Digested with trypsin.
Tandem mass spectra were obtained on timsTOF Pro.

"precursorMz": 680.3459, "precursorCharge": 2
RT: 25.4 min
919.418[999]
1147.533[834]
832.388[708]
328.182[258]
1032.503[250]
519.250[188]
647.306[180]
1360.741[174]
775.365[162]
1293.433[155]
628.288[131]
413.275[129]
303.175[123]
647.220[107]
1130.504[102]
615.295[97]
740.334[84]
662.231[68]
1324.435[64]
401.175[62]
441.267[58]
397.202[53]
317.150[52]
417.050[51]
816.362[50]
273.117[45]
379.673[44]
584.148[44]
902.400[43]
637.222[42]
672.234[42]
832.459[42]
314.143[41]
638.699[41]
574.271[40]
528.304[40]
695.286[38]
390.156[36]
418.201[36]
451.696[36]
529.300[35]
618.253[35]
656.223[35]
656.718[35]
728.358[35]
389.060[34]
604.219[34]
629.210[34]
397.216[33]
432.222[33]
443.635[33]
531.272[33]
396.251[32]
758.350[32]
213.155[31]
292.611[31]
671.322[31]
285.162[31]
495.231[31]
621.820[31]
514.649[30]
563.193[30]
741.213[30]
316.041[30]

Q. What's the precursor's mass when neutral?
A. Computed: 1358.677 Da. Method: (m/z − 1.00728) × 2.

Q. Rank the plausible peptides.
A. VIDLSGQQTDQR (0.99)

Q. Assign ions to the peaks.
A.
- y(2), 303.18
- y(3), 418.20
- y(4), 519.25
- y(5), 647.31
- y(6), 775.37
- y(7), 832.39
- y(8), 919.42
- y(9), 1032.50
- y(10), 1147.53
- y(10)++, 574.27
- b(2), 213.16
- b(3), 328.18
- b(4), 441.27
- b(5), 528.30
- y(3)-NH3, 401.18
- y(6)-NH3, 758.35
- y(6)-NH3++, 379.67
- y(8)-NH3, 902.40
- y(8)-NH3++, 451.70
- y(10)-NH3, 1130.50
- a(4), 413.28
- internal-SGQ, 273.12
- internal-GQQ, 314.14